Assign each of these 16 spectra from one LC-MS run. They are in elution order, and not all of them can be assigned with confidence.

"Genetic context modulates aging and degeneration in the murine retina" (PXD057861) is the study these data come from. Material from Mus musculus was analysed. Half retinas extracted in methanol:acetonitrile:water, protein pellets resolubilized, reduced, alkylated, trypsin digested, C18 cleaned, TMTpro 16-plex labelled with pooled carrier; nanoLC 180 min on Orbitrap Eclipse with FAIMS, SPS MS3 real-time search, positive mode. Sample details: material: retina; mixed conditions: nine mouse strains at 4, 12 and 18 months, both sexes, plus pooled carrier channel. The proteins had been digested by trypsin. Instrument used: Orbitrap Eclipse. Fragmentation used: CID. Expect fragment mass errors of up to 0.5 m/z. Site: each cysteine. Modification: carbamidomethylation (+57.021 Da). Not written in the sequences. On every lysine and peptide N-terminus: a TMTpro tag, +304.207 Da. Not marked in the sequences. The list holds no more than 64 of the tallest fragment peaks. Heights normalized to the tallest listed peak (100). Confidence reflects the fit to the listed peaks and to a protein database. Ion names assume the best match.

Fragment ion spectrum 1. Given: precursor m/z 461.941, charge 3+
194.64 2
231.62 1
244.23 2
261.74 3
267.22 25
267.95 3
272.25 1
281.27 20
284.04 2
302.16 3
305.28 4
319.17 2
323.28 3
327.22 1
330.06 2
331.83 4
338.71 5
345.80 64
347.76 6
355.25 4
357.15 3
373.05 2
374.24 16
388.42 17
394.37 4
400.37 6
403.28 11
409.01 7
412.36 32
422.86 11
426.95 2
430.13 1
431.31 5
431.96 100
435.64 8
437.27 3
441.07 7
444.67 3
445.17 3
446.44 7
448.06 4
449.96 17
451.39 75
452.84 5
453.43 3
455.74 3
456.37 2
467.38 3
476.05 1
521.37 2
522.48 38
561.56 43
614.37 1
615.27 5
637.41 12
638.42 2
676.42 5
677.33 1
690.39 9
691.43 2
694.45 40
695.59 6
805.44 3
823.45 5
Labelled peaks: 451.39 y1 | 522.48 y2 | 823.45 y5 | 412.36 y5++ | 441.07 y6++ | 561.56 b3 | 281.27 b3++ | 676.42 b4 | 388.42 b5++ | 431.96 b6++ | 403.28 y5-H2O++ | 422.86 b6-H2O++ | 677.33 b4 isotope
Interpretation: QAGDVSAK
Est. probability: 90%

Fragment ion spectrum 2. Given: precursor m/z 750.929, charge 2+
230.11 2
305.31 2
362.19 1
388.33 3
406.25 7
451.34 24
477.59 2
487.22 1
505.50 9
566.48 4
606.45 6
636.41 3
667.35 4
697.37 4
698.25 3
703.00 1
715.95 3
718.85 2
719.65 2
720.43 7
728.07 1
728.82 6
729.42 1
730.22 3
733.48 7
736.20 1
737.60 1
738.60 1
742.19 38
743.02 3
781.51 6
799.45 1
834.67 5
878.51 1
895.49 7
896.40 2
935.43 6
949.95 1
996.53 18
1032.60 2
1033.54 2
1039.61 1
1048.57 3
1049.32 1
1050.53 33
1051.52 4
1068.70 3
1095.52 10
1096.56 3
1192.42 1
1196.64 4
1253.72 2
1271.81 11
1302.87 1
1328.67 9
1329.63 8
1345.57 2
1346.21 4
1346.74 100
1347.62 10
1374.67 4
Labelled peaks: 451.34 y1 | 566.48 y2 | 667.35 y3 | 781.51 y4 | 895.49 y5 | 996.53 y6 | 1095.52 y7 | 406.25 b1 | 505.50 b2 | 606.45 b3 | 720.43 b4 | 834.67 b5 | 935.43 b6 | 1050.53 b7 | 742.19 precursor-H2O++ | 896.40 y5 isotope | 1051.52 b7 isotope | 1096.56 y7 isotope
Interpretation: TVTNNTDK
Est. probability: 99%

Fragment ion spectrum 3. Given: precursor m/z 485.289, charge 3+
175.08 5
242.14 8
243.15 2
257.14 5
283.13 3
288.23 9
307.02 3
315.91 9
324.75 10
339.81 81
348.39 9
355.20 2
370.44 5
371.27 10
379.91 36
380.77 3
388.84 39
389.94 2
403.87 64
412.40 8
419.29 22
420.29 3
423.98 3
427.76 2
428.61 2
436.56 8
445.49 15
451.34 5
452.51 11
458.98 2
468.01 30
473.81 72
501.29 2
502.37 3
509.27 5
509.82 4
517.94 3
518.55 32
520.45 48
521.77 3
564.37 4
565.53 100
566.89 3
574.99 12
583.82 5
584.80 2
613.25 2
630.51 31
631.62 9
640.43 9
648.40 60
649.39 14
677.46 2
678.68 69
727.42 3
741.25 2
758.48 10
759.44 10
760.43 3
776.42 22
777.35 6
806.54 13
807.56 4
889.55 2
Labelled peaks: 175.08 y1 | 288.23 y2 | 419.29 y3 | 520.45 y4 | 648.40 y5 | 324.75 y5++ | 776.42 y6 | 388.84 y6++ | 889.55 y7 | 445.49 y7++ | 452.51 b1 | 565.53 b2 | 678.68 b3 | 806.54 b4 | 403.87 b4++ | 468.01 b5++ | 518.55 b6++ | 640.43 b8++ | 315.91 y5-H2O++ | 758.48 y6-H2O | 759.44 y6-NH3 | 436.56 y7-H2O++ | 574.99 b7-H2O++ | 420.29 y3 isotope | 649.39 y5 isotope | 760.43 y6-NH3 isotope | 777.35 y6 isotope | 807.56 b4 isotope
Interpretation: FLLQQTMLR
Est. probability: 99%

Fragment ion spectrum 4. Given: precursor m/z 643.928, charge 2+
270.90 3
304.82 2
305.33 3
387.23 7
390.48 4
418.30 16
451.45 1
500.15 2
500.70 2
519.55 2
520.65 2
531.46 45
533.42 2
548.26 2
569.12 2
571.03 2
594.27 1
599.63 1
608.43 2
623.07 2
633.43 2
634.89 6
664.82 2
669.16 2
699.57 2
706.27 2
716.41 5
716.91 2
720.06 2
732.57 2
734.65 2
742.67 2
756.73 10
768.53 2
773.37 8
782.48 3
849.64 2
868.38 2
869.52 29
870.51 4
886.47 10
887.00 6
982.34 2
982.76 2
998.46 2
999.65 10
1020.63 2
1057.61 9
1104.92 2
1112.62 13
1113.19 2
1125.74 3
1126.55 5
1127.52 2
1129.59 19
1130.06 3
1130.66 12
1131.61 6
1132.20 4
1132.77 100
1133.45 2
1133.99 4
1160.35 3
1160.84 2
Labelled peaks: 869.52 y8 | 418.30 b1 | 531.46 b2 | 716.41 b4 | 773.37 b5 | 886.47 b6 | 999.65 b7 | 1112.62 b8 | 390.48 a1 | 634.89 precursor-H2O++ | 870.51 y8 isotope
Interpretation: LLGQGLLLR
Est. probability: 99%

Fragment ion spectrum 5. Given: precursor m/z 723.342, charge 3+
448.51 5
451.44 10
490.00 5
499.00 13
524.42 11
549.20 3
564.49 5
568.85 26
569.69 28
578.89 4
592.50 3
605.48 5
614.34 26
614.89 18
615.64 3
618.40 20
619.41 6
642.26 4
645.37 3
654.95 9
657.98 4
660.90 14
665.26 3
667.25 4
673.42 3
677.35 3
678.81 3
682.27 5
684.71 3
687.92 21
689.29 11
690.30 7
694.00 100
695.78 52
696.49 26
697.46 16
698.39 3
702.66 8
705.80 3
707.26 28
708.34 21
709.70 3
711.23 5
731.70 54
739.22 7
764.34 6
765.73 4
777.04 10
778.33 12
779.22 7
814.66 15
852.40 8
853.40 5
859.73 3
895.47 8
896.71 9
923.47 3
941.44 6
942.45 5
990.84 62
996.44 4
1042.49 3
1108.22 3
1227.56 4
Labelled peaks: 707.26 y7 | 778.33 y8 | 941.44 y9 | 665.26 b3 | 764.34 b4 | 895.47 b5 | 996.44 b6 | 499.00 b6++ | 1227.56 b8 | 614.34 b8++ | 695.78 b9++ | 731.70 b10++ | 990.84 b15++ | 689.29 y7-H2O | 814.66 b12-H2O++ | 779.22 y8 isotope
Interpretation: SSWVMTCAYAPSGNYVA
Est. probability: 90%

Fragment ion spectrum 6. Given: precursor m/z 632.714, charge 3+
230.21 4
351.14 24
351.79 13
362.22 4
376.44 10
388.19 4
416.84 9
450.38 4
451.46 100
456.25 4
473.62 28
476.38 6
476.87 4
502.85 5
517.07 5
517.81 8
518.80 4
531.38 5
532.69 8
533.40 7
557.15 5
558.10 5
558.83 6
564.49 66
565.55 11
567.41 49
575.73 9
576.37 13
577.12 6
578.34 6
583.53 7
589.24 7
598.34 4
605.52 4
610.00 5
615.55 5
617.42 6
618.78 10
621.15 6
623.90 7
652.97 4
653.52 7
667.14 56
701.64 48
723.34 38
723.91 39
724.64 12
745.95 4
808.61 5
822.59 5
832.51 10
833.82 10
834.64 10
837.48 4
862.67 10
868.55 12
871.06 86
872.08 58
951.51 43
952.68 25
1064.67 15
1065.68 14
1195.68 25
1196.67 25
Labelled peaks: 451.46 y1 | 564.49 y2 | 701.64 y3 | 351.14 y3++ | 832.51 y4 | 416.84 y4++ | 473.62 y5++ | 745.95 y10++ | 576.37 b3 | 951.51 b6 | 476.38 b6++ | 1064.67 b7 | 1195.68 b8 | 598.34 b8++ | 667.14 b9++ | 723.34 b4 or b10++ | 565.55 y2 isotope | 952.68 b6 isotope
Interpretation: TGIFLDLMHLK
Est. probability: 99%

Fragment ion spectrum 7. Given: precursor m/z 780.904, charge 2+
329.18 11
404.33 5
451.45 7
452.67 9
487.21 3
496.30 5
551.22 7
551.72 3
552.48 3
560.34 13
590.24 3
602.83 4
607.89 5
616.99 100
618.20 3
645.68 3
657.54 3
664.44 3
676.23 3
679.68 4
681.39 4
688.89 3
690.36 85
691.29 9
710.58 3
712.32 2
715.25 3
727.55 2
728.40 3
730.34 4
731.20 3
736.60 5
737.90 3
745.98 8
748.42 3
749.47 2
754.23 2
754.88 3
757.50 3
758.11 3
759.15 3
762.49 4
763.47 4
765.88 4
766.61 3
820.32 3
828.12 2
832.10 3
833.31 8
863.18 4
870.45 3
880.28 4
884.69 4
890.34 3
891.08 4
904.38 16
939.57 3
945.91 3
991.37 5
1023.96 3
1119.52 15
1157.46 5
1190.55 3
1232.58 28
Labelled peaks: 329.18 y2 | 728.40 y6 | 1157.46 y10 | 404.33 b1 | 590.24 b2 | 762.49 b4 | 833.31 b5 | 904.38 b6 | 991.37 b7 | 1119.52 b8 | 1232.58 b9
Interpretation: VWGDAASQIFY
Est. probability: 99%

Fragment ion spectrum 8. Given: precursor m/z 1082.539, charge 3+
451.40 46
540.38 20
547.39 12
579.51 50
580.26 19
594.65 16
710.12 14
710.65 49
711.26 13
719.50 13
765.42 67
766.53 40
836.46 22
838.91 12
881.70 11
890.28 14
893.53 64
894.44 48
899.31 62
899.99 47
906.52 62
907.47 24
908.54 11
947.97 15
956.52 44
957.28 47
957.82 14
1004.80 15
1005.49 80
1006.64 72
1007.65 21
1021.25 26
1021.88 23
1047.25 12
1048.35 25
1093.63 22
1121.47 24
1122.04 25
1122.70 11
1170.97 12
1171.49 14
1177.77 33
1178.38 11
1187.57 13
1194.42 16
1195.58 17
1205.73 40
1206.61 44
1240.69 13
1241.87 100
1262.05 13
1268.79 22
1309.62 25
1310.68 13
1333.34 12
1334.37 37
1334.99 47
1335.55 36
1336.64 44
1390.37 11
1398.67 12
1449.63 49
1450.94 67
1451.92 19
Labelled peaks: 451.40 y1 | 579.51 y2 | 765.42 y3 | 836.46 y4 | 893.53 y5 | 540.38 y6++ | 1194.42 y7 | 1309.62 y8 | 719.50 y9++ | 899.31 y12++ | 956.52 y13++ | 1021.25 y14++ | 1121.47 y16++ | 1170.97 y17++ | 1268.79 y19++ | 547.39 b2 | 906.52 b5 | 1005.49 b6 | 1449.63 b10 | 1334.37 b20++ | 1205.73 b8 or b18++ | 766.53 y3 isotope | 907.47 b5 isotope | 1310.68 y8 isotope
Interpretation: QNYPVVSIEDPFDQDDWGAWQK
Est. probability: 99%

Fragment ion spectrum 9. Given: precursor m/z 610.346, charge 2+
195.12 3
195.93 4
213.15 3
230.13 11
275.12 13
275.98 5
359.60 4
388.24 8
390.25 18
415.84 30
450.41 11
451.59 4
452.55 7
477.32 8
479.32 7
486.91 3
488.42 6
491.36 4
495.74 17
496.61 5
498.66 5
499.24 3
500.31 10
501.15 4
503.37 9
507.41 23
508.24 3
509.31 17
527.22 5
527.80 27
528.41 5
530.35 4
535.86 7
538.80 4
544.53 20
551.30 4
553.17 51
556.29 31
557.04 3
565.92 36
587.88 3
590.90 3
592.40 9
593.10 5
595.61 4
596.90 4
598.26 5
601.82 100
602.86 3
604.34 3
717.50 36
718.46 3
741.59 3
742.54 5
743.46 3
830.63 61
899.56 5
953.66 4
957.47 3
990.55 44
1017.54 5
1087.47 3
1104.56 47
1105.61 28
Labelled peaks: 230.13 y2 | 390.25 y3 | 503.37 y4 | 491.36 b1 | 604.34 b2 | 717.50 b3 | 830.63 b4 | 990.55 b5 | 1104.56 b6 | 213.15 y2-NH3 | 718.46 b3 isotope | 1105.61 b6 isotope
Interpretation: WLLLCNP
Est. probability: 99%

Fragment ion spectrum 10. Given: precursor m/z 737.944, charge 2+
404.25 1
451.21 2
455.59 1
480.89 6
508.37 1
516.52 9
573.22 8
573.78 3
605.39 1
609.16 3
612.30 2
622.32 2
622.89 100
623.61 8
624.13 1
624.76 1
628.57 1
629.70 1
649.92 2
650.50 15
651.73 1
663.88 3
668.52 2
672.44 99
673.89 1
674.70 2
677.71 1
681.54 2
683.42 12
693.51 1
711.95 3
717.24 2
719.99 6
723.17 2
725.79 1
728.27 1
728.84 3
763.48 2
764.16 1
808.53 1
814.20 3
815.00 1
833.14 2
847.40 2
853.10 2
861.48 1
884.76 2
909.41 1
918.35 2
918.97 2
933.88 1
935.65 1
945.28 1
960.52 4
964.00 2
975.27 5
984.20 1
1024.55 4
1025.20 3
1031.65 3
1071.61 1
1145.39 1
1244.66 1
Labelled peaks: 960.52 b6 | 1031.65 b7 | 728.84 precursor-H2O++
Interpretation: VSVEQIANVVL
Est. probability: 90%

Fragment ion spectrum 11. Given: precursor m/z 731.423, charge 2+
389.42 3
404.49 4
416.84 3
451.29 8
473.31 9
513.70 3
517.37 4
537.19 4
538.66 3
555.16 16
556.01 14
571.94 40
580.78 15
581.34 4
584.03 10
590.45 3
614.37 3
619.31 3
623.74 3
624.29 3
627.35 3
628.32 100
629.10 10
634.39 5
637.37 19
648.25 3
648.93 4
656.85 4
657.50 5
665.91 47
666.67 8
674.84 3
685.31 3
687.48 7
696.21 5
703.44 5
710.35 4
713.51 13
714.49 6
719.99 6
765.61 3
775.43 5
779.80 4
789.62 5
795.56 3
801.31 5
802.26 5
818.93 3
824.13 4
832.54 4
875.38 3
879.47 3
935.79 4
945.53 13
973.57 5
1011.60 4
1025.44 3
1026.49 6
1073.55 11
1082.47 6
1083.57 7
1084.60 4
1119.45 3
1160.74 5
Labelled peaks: 389.42 y4 | 517.37 y5 | 687.48 y7 | 775.43 b4 | 832.54 b5 | 945.53 b6 | 1073.55 b7 | 1160.74 b8
Interpretation: VANWGIQSLGL
Est. probability: 90%

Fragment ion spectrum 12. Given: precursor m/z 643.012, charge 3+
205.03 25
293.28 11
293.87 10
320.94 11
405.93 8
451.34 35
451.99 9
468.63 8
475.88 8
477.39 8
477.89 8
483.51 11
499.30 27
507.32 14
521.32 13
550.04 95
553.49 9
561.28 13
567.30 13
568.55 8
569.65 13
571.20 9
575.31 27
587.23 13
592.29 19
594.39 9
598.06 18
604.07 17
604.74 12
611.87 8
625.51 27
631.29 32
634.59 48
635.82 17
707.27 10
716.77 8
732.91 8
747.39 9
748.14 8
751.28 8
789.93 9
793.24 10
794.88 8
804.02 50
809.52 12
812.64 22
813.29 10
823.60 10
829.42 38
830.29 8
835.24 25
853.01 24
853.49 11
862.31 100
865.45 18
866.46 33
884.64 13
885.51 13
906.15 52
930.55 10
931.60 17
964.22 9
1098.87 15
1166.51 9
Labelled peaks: 205.03 y2 | 829.42 y8 | 930.55 y9 | 884.64 b5 | 1098.87 b7 | 550.04 b7++ | 812.64 b12++ | 862.31 b13++ | 866.46 b5-H2O | 853.01 b13-H2O++ | 830.29 y8 isotope
Interpretation: TYADELTPIDSIVSV
Est. probability: 85%

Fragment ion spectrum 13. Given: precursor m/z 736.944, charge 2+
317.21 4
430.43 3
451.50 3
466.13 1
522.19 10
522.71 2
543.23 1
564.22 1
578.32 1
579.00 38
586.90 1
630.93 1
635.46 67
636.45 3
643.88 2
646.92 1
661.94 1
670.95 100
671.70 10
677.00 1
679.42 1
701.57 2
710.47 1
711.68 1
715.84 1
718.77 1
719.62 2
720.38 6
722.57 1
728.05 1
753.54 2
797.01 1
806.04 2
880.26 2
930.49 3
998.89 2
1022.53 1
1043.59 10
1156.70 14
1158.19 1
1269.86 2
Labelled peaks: 317.21 y3 | 430.43 y4 | 720.38 b3 | 930.49 b5 | 1043.59 b6 | 1156.70 b7
Interpretation: QWTPLIILAN
Est. probability: 90%

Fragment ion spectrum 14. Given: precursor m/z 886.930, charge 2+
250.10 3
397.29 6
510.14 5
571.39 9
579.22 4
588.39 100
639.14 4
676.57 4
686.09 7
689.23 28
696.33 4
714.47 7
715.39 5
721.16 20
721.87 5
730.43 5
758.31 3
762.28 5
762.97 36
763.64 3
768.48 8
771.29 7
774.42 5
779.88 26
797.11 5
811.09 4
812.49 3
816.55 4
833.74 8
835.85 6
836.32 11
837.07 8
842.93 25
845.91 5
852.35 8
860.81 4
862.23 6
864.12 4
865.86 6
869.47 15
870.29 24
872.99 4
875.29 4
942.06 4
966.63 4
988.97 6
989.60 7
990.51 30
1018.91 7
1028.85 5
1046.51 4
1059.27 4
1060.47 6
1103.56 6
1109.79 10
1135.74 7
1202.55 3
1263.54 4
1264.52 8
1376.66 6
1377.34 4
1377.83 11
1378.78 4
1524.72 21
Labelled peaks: 250.10 y2 | 397.29 y3 | 510.14 y4 | 639.14 y5 | 714.47 b3 | 1263.54 b8 | 1376.66 b9 | 768.48 y6-H2O | 696.33 b3-H2O
Interpretation: YFVSEGFELFCA
Est. probability: 75%

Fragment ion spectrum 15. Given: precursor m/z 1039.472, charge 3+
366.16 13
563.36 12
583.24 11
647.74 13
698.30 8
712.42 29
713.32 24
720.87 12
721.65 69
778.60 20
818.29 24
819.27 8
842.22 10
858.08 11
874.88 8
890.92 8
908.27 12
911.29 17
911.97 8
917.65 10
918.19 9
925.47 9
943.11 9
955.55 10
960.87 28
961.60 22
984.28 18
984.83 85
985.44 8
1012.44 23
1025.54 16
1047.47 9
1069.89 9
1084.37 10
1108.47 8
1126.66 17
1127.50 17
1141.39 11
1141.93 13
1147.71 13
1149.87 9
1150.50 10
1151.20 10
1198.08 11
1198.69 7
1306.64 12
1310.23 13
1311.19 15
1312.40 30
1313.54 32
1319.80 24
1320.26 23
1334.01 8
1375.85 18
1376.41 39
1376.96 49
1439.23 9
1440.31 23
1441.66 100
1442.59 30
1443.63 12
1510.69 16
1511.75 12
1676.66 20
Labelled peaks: 366.16 y3 | 818.29 y7 | 911.29 b6 | 1025.54 b7 | 1312.40 b9 | 1441.66 b10 | 1012.44 b15++ | 1069.89 b16++ | 1149.87 b17++ | 1198.69 b18++ | 1319.80 b20++ | 1376.41 b21++ | 1108.47 b8-H2O | 721.65 y6 or b10++ | 819.27 y7 isotope | 1442.59 b10 isotope
Interpretation: GFTDADNTWEPEENLDCPELIEAF
Est. probability: 90%

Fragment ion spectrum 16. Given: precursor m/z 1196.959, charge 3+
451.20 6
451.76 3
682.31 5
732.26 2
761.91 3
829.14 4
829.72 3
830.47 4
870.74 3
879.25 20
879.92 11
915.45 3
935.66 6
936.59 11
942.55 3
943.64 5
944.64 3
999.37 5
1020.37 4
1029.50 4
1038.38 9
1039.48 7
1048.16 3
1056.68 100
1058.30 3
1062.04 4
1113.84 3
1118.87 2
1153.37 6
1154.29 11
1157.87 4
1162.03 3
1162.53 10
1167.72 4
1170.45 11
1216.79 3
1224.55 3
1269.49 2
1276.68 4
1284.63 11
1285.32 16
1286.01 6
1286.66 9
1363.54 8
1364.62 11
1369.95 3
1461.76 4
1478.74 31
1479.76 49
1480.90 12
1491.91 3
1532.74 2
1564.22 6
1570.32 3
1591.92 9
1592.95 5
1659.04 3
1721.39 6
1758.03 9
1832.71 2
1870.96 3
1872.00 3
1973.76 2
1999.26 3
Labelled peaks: 451.20 y1 | 1038.38 y6 | 1591.92 y11 | 1832.71 y13 | 1170.45 b8 | 1284.63 b9 | 879.25 b13++ | 935.66 b14++ | 999.37 b15++ | 1162.53 b18++ | 1020.37 y6-H2O | 1364.62 b10-NH3 | 1478.74 y10 or y22++ | 1592.95 y11 isotope
Interpretation: PGSSYFNLNPFEVLQIDPEVTDEEIK
Est. probability: 90%